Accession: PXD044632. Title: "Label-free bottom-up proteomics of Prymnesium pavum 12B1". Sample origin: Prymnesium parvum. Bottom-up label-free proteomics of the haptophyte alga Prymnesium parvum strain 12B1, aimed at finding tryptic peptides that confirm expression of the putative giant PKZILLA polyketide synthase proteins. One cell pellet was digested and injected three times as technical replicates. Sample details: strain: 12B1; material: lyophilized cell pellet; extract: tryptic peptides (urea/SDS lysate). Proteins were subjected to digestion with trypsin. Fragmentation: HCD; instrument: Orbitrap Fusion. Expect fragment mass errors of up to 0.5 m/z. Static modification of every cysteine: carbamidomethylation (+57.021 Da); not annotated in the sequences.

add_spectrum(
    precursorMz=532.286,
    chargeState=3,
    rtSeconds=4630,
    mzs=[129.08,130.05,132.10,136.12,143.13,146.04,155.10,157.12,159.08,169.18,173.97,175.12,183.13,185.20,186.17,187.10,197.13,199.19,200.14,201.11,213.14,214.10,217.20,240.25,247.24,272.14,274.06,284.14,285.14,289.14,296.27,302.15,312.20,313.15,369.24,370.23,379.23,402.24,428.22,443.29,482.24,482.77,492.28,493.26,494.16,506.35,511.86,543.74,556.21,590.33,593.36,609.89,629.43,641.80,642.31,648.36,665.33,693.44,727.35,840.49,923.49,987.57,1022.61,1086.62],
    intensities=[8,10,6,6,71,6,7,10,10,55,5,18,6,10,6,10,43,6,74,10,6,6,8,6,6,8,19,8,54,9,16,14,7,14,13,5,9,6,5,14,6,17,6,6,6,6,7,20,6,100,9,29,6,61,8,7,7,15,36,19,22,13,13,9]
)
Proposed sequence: AAGIPVVM(ox)LHPGFNR
Confidence in the match: 0.99
PTMs: oxidation on M8 | Elemental formula: C72H115N21O18S | Monoisotopic mass: 1593.8450 Da | Matched intensity: 47%
Identified fragments: {"b2+": 143.13, "y1-H2O+ or b4++": 157.12, "y1+": 175.12, "b3+": 200.14, "y4++": 247.24, "y2-NH3+": 272.14, "y2+": 289.14, "b4+": 313.15, "b8-H2O++": 369.24, "y9++": 543.74, "y5+": 590.33, "y10++": 593.36, "y11++": 641.80, "y6+": 727.35, "y7+": 840.49, "y8+ or b10-H2O+": 987.57, "y9+": 1086.62}